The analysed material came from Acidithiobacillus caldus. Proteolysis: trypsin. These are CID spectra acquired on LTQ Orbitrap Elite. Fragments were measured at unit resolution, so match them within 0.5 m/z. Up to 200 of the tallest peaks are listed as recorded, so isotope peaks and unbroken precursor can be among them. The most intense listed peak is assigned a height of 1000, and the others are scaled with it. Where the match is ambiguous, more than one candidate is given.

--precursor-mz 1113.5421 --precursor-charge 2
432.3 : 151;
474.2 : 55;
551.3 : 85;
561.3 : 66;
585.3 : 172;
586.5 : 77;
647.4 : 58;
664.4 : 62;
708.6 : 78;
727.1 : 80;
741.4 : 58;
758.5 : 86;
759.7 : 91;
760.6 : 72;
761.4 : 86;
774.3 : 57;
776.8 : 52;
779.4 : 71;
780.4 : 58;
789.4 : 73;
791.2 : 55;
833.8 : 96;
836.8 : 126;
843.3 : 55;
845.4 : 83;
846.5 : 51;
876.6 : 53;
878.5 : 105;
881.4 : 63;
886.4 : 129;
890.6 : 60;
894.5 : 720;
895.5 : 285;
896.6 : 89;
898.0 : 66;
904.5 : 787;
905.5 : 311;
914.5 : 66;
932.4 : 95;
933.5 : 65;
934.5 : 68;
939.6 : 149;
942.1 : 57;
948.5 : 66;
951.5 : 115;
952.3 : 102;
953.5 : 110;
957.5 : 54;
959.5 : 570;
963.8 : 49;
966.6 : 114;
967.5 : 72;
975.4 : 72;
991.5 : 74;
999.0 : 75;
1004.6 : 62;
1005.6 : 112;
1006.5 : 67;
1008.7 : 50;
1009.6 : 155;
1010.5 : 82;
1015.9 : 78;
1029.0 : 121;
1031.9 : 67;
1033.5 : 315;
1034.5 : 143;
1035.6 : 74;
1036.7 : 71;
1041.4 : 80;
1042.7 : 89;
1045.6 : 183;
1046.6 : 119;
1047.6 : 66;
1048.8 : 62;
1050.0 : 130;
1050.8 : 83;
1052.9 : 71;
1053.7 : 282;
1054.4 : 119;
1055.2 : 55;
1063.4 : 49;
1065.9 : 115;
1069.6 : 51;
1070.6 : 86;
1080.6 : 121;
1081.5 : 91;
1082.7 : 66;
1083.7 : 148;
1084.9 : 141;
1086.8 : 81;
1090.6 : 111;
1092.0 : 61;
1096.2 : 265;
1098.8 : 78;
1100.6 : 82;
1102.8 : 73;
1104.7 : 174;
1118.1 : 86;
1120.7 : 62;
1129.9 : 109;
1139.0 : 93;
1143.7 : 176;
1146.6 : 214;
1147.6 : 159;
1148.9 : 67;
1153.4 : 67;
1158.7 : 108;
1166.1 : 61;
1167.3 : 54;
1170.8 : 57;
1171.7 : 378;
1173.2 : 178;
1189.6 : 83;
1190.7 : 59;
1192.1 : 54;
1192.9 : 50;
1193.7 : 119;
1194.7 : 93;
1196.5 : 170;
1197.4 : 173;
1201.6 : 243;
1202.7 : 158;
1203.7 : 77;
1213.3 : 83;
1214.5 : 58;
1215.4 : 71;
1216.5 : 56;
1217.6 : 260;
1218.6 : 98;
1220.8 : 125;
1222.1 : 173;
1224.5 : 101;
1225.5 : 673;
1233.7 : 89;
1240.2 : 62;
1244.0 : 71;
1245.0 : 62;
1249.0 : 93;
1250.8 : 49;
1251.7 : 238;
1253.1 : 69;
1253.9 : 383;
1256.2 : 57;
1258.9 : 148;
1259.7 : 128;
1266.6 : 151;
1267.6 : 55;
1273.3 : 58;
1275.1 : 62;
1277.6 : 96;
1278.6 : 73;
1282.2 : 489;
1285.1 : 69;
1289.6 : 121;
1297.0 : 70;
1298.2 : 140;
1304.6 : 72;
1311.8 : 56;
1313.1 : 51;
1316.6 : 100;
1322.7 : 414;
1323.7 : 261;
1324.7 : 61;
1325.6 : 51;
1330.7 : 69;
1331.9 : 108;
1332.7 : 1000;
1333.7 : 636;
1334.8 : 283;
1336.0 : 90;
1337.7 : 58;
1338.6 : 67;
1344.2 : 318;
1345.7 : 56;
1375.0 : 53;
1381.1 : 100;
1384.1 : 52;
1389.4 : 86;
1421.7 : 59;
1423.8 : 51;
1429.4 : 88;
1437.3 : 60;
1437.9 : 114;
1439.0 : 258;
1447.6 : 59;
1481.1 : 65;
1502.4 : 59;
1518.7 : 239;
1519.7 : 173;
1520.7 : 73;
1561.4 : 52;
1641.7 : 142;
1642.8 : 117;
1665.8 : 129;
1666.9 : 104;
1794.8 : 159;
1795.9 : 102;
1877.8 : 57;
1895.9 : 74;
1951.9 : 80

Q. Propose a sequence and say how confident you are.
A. {"VAREEGFDEIADWFETLAK": 0.99}

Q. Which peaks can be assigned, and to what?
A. 432.3 is y4, 561.3 is y5, 585.3 is b5, 586.5 is b5+i, 708.6 is y6, 761.4 is a7, 789.4 is b7, 886.4 is b8-H2O, 894.5 is y7, 895.5 is y7+i, 904.5 is b8, 905.5 is b8+i, 991.5 is y8-H2O, 1009.6 is y8, 1010.5 is y8+i, 1033.5 is b9, 1034.5 is b9+i, 1080.6 is y9, 1081.5 is y9+i, 1104.7 is precursor-H2O(2+), 1146.6 is b10, 1147.6 is b10+i, 1189.6 is a11, 1193.7 is y10, 1194.7 is y10+i, 1217.6 is b11, 1218.6 is b11+i, 1322.7 is y11, 1323.7 is y11+i, 1332.7 is b12, 1333.7 is b12+i, 1518.7 is b13, 1519.7 is b13+i, 1641.7 is y14, 1642.8 is y14+i, 1665.8 is b14, 1666.9 is b14+i, 1794.8 is b15, 1795.9 is b15+i, 1877.8 is b16-H2O, 1895.9 is b16

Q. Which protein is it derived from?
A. Rubrerythrin (BAE27_10425, A0A1E7Z0M3), residues 103 to 121.

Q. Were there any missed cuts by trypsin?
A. The sequence shows 1: after R3.

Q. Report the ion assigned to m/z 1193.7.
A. The ion observed at m/z 1193.7 is y10. It represents the last 10 residues (IADWFETLAK), charge 1+.

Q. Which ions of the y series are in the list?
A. y4, y5, y6, y7, y8, y9, y10, y11 and y14.